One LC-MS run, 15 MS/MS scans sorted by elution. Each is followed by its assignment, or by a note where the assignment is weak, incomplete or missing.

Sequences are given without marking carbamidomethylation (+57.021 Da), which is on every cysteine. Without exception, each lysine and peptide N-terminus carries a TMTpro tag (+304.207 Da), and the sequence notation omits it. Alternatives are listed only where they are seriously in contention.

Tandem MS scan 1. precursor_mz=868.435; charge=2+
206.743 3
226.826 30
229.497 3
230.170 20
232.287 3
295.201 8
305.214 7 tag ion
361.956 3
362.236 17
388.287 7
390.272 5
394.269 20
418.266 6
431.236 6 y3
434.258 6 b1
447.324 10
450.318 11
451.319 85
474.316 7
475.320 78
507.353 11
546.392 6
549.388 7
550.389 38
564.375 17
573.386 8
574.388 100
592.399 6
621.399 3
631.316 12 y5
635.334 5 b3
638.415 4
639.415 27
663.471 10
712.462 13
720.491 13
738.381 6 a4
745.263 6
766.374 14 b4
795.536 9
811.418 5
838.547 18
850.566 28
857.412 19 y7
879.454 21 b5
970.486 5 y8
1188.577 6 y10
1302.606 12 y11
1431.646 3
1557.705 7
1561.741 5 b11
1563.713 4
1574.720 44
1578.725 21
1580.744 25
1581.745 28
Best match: ENSMLPEAEQQR
P(correct): 90%

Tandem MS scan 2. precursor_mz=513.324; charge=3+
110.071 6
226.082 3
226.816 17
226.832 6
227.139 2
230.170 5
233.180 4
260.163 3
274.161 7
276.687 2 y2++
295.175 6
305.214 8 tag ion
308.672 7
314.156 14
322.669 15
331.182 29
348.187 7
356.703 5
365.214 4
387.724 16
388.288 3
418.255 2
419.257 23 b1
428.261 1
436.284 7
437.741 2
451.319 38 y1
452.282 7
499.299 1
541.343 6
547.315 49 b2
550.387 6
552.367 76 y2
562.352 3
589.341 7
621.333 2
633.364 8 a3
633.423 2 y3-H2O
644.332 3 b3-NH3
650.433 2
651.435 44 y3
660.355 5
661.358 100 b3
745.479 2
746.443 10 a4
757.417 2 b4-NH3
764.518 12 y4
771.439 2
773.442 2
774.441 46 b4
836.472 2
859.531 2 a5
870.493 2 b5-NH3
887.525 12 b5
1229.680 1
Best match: NQNLLVTK
P(correct): 99%

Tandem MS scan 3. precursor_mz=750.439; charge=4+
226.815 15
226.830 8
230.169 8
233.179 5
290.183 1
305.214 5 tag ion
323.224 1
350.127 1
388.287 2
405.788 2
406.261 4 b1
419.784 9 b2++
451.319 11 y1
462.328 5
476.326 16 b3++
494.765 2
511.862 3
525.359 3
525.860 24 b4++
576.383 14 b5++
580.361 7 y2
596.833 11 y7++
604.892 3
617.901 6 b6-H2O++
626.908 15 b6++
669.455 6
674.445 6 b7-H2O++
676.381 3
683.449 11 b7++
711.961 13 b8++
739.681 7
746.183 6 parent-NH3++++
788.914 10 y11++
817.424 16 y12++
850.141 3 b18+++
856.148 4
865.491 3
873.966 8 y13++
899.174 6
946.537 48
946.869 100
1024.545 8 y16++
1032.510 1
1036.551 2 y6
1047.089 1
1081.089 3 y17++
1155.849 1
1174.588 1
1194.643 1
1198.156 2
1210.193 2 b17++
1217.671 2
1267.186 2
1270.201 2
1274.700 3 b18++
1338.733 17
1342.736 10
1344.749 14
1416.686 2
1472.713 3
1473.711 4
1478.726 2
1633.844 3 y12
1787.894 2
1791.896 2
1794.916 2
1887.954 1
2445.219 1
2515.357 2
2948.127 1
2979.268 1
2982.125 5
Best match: TKIVTTLGPATDRDNNLEK
P(correct): 99%

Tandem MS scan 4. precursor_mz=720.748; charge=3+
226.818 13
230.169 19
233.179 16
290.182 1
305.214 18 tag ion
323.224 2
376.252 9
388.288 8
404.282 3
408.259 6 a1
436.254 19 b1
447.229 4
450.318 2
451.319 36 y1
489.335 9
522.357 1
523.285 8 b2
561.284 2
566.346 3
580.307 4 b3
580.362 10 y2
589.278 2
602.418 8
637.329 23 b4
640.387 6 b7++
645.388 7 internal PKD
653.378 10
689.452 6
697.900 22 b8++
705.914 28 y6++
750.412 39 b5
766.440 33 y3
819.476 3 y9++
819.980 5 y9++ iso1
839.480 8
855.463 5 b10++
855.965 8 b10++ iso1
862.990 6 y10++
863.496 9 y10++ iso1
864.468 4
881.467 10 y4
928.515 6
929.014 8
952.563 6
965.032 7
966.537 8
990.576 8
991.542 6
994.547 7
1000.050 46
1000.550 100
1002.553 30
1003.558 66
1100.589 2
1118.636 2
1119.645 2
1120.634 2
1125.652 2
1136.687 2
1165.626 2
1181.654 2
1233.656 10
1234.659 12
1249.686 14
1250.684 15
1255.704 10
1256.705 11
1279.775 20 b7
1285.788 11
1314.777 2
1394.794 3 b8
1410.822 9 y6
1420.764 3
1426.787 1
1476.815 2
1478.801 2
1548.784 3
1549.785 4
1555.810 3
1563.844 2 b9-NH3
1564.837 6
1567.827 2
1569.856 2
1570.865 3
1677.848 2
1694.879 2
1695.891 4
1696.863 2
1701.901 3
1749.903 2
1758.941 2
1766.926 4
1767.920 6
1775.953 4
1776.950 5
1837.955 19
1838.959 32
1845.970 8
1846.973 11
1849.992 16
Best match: MSGGLPKDWEK
P(correct): 99%
Another precursor seems to contribute: ALLSVSDK, 2+, precursor 720.95. Ions: b2 489.335, y2 566.346, b3 602.418, y3 653.378, b4 689.452, y5 839.480, y6 952.563, b7 990.576

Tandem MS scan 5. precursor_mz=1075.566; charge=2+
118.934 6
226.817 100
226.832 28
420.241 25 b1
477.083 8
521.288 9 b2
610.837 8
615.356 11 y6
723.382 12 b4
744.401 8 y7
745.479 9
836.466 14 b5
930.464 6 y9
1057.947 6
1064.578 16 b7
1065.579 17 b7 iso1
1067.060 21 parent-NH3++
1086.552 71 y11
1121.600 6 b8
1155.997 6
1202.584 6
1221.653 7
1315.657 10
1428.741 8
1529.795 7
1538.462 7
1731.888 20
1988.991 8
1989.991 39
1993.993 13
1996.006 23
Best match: DTTTIIDGVGEEAAIQGR
P(correct): 99%

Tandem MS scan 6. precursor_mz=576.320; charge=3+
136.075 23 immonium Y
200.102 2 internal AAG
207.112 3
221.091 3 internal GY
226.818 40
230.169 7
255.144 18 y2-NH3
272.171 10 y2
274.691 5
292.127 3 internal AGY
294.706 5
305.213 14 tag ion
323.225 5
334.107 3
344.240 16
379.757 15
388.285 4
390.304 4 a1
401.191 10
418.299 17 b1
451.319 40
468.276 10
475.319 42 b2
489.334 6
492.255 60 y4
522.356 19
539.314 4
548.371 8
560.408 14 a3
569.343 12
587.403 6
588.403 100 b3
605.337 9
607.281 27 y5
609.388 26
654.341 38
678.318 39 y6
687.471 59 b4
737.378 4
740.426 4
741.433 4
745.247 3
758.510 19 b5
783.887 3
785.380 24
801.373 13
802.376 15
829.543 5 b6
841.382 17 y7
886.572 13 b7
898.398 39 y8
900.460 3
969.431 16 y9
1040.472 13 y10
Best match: IGIVAAGYADGYPR
P(correct): 99%
Another precursor seems to contribute: YADM(+15.99)LAMSAK, 3+, precursor 575.65. Ions: y1 451.319, y2 522.356, b2 539.314, y3 609.388, b3 654.341, y4 740.426, b4 801.373

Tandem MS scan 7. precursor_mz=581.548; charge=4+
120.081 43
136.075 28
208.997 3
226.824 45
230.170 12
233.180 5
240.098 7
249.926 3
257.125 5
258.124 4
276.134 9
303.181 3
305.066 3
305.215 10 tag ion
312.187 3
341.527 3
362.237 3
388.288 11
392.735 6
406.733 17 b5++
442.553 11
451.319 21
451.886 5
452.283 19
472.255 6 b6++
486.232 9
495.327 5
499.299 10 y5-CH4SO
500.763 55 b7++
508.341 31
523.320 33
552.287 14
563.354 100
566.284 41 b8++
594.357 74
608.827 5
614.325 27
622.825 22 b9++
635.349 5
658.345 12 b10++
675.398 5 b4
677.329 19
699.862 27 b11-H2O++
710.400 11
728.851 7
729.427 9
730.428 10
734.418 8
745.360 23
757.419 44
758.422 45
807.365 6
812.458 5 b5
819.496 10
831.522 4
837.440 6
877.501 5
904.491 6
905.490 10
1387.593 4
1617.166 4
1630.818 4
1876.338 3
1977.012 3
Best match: VVGDHMGMLATVMNGLAM(+15.99)R
P(correct): 80%
Other contenders: VVGDHMGMLATVM(+15.99)NGLAMR (10%)

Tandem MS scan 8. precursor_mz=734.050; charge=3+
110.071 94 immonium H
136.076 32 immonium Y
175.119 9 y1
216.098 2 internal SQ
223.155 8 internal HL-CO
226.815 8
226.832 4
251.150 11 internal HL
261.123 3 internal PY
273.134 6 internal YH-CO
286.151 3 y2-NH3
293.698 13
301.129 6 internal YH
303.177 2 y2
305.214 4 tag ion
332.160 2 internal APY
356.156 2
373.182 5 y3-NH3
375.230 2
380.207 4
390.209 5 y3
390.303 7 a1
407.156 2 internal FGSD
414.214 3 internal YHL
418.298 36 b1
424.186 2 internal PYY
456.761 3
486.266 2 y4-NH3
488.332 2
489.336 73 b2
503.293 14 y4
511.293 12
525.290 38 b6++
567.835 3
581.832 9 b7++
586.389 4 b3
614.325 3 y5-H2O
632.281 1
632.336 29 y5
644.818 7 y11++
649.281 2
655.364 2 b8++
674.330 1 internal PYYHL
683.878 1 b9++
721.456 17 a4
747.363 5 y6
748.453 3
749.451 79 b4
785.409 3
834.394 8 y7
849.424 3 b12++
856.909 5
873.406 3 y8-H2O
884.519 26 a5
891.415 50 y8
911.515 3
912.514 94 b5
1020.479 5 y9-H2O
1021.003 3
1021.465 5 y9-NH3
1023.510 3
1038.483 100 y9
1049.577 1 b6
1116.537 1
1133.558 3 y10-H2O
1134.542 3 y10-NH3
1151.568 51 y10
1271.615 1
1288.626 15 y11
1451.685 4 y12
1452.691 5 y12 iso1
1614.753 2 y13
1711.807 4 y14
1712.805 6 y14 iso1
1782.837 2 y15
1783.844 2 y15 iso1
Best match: IAPYYHLFGSDELSQR
P(correct): 99%

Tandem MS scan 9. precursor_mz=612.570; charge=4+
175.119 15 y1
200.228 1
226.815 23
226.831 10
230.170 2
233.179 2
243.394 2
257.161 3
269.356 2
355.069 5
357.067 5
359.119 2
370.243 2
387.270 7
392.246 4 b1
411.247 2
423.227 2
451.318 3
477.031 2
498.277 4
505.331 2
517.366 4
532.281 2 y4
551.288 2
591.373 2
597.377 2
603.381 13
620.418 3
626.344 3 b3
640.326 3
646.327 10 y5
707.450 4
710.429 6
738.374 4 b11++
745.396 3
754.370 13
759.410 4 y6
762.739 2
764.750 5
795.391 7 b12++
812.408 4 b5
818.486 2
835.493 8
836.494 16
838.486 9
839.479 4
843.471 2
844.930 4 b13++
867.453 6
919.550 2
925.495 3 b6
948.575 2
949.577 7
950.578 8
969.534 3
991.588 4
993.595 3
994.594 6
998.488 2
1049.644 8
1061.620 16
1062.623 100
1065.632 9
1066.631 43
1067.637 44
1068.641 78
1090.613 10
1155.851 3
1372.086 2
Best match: SSFADILNHADNVINQQTR
P(correct): 90%

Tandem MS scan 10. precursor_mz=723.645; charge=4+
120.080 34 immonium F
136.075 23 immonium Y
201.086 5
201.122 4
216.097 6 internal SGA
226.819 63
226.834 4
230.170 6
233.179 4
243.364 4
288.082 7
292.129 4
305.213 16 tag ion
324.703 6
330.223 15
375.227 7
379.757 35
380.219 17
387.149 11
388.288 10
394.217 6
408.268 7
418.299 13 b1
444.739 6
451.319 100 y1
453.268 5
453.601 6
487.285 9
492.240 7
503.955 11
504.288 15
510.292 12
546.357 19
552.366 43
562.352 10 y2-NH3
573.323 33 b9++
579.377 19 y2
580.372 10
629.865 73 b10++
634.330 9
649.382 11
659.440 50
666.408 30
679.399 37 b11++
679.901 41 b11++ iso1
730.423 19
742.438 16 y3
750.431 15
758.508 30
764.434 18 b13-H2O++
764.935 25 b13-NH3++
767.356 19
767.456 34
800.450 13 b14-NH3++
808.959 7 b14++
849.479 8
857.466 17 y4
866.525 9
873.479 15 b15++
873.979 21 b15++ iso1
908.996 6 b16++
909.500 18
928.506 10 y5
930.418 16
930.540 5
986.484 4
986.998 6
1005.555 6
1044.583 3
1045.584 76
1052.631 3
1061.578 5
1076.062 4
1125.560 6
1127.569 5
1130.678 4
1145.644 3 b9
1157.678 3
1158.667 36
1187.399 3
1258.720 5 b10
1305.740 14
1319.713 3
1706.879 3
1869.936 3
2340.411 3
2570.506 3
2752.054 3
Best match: LRPSGAAGMLVTSAEAFADYQK
P(correct): 99%
Another precursor seems to contribute: IQLVGDDLFVTNTK, 3+, precursor 724.42. Ions: b2 546.357, y2 552.366, b3 659.440, y3 666.408, b4 758.508, y4 767.456, y5 866.525, b7 1045.584, b8 1158.667, b9 1305.740

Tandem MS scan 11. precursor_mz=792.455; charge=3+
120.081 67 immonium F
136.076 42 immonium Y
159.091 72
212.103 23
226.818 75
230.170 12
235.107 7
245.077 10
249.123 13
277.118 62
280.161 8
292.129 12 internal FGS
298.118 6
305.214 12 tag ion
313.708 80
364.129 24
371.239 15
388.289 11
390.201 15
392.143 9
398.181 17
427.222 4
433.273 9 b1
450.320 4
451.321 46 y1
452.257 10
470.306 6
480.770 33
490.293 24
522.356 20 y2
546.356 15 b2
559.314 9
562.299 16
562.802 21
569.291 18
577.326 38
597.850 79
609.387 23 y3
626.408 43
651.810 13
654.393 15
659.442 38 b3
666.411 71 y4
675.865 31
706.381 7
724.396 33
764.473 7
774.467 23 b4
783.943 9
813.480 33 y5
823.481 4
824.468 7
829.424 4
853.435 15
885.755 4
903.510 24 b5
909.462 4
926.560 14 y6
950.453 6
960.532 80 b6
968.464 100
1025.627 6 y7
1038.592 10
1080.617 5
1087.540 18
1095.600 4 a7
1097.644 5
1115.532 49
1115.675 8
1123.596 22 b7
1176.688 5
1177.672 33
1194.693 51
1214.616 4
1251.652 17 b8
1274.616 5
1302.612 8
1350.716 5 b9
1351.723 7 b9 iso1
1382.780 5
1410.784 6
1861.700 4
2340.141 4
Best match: QLIDEGYQVVLFGSAK
P(correct): 99%

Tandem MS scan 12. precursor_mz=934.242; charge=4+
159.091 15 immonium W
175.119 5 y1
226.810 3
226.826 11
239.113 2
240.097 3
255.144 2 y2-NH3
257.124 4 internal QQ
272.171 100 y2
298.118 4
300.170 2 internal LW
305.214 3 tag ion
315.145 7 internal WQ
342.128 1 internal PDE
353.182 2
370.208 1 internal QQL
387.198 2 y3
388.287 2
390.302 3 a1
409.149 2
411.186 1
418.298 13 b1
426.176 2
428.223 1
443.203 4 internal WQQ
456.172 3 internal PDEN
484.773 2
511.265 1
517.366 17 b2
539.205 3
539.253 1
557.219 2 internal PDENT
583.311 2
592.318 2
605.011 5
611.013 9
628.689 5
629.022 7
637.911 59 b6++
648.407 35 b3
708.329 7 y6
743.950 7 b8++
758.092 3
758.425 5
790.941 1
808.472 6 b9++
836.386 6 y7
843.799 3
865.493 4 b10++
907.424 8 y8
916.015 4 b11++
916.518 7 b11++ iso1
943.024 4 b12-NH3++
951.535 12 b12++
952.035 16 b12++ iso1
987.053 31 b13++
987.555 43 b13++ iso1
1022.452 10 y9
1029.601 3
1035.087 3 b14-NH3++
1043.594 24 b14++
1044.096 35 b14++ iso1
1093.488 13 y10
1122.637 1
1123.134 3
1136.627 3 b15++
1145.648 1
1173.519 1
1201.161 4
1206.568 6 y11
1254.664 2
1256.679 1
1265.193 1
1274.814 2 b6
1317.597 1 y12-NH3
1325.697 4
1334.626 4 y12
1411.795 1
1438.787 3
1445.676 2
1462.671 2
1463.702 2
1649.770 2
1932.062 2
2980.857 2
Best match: IVMPPKPDENTAALWQQLADAQSSFDPR
P(correct): 99%

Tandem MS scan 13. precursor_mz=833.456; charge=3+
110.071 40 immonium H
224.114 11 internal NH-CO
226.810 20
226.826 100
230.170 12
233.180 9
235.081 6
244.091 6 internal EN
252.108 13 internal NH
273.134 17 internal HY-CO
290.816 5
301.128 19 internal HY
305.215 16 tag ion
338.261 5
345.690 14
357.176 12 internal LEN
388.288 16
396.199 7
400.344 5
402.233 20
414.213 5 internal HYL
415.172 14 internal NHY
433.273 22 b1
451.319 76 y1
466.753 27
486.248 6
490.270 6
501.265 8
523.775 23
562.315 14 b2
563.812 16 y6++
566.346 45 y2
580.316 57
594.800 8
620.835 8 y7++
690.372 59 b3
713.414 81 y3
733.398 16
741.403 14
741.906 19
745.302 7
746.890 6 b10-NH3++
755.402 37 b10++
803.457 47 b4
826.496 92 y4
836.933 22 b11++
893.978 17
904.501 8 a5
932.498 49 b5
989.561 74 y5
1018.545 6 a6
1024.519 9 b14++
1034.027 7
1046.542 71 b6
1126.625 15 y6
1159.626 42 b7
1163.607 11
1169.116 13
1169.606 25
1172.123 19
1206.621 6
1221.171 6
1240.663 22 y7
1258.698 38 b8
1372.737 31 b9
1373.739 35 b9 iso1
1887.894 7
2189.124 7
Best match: QEQLENLVNHYLFDK
P(correct): 99%

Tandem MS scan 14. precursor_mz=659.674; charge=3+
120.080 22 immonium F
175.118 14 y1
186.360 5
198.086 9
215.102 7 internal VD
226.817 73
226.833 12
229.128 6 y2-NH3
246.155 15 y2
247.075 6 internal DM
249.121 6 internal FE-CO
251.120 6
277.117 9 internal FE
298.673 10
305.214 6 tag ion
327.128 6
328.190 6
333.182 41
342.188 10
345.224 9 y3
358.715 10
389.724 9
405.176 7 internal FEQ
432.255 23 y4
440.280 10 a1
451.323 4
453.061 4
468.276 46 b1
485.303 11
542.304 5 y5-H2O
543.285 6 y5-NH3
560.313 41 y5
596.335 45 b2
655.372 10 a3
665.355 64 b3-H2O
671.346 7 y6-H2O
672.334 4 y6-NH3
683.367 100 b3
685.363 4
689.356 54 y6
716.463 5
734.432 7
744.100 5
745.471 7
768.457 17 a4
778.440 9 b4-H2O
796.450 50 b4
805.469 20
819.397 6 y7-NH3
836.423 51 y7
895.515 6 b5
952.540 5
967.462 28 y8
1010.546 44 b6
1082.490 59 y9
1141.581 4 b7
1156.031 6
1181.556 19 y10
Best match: YQSLVDMFEQSVAR
P(correct): 99%

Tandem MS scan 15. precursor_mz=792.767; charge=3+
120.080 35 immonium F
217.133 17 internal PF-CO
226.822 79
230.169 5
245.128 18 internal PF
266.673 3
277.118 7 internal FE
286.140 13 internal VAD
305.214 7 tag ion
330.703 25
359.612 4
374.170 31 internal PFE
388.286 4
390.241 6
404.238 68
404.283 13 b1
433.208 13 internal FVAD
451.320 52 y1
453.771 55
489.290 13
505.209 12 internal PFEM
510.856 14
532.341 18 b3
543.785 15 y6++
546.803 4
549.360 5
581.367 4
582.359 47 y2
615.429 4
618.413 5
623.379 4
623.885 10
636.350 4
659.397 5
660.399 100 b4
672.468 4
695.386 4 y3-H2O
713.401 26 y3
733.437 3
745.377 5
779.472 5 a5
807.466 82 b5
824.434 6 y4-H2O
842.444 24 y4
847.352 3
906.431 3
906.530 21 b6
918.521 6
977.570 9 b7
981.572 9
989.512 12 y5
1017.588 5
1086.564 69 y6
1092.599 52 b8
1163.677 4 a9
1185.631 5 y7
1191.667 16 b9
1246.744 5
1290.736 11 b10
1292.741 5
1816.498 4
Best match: VGAQFVADVVPFEMMK
P(correct): 99%

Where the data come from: Cleavage enzyme: trypsin. For these measurements the instrument was Orbitrap Fusion Lumos.